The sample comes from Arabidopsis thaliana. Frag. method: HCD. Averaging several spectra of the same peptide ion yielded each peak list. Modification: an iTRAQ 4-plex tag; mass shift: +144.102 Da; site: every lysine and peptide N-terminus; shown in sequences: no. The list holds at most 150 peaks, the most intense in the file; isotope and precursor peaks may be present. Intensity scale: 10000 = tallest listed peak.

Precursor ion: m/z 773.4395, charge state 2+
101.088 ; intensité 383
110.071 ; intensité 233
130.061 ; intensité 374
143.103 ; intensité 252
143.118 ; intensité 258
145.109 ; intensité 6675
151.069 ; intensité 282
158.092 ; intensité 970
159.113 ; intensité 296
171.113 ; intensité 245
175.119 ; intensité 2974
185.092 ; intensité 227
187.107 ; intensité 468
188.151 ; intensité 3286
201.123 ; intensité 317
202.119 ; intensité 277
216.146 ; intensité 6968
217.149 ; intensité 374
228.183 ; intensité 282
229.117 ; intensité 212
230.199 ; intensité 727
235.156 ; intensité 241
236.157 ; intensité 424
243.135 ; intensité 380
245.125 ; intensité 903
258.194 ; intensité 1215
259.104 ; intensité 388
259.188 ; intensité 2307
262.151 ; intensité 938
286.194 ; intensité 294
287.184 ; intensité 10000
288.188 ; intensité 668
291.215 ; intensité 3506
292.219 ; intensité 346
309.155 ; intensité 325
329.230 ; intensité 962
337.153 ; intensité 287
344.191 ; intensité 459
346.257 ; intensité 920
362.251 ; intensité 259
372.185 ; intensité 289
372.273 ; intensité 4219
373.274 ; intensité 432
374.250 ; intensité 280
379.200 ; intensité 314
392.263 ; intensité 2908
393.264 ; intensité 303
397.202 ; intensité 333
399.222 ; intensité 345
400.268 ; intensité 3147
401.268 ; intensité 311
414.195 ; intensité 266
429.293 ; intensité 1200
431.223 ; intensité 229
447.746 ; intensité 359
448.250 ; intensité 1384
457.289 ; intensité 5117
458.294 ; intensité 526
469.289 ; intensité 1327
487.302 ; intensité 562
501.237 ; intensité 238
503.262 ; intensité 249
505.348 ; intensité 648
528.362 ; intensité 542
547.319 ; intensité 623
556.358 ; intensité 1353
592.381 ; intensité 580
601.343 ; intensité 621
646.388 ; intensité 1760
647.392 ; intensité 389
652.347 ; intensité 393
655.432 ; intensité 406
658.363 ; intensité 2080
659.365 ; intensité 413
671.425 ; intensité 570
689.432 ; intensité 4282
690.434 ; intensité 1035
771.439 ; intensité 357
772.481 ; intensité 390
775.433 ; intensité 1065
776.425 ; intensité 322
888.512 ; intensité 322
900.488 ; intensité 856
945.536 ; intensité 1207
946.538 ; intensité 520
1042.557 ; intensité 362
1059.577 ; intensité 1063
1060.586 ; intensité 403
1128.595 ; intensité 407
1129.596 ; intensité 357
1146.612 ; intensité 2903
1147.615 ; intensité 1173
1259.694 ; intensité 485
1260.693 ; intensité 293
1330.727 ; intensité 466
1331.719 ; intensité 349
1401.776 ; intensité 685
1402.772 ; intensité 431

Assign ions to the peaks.
143.118 is internal GI-28, 145.109 is whole tag, 158.092 is y1-17, 159.113 is internal VS-28, 171.113 is internal GI, 175.119 is y1, 187.107 is internal VS, 188.151 is a1, 201.123 is internal IS, 216.146 is b1, 217.149 is b1 iso1, 229.117 is internal EV, 243.135 is internal IE, 245.125 is y2-17, 259.104 is internal SNG, 259.188 is a2, 262.151 is y2, 287.184 is b2, 288.188 is b2 iso1, 344.191 is y3-17, 372.185 is internal ISNG, 372.273 is a3, 373.274 is a3 iso1, 399.222 is internal GIEV, 400.268 is b3, 401.268 is b3 iso1, 414.195 is internal NGIE, 431.223 is y4-17, 448.250 is y4, 469.289 is b4-18, 487.302 is b4, 547.319 is y5, 601.343 is b5, 646.388 is y6, 647.392 is y6 iso1, 658.363 is b6, 659.365 is b6 iso1, 775.433 is y7, 776.425 is y7 iso1, 888.512 is y8, 900.488 is b8, 945.536 is y9, 946.538 is y9 iso1, 1042.557 is y10-17, 1059.577 is y10, 1060.586 is y10 iso1, 1128.595 is y11-18, 1129.596 is y11-18 iso1, 1146.612 is y11, 1147.615 is y11 iso1, 1259.694 is y12, 1260.693 is y12 iso1, 1330.727 is y13, 1331.719 is y13 iso1

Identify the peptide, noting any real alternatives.
AAISNGIEVVSVSR - 99%

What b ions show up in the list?
b1, b2, b3, b4, b5, b6 and b8.

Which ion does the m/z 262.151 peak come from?
The ion at m/z 262.151 is y2, corresponding to the last 2 residues (SR), charge 1+.

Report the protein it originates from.
Uncharacterized protein At1g32220, chloroplastic (At1g32220, Q9FVR6), residues 81 to 94.